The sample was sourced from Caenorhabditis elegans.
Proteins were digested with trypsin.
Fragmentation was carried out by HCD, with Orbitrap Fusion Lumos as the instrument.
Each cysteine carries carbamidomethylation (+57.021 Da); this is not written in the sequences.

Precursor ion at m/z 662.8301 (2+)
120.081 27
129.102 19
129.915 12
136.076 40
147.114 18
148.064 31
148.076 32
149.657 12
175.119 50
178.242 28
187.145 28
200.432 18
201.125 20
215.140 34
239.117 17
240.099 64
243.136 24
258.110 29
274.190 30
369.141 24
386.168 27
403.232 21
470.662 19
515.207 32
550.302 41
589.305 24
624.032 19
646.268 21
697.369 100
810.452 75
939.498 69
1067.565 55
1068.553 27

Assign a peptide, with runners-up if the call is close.
[+42.0106]-SQQELFFEVR (confidence 99%)

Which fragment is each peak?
{"120.081": "imm F", "175.119": "y1", "215.140": "internal-EL-CO", "240.099": "b2-H2O", "243.136": "internal-EL", "258.110": "b2", "274.190": "y2", "369.141": "b3-NH3", "386.168": "b3", "403.232": "y3", "515.207": "b4", "550.302": "y4", "589.305": "y9-H2O²⁺", "697.369": "y5", "810.452": "y6", "939.498": "y7", "1067.565": "y8"}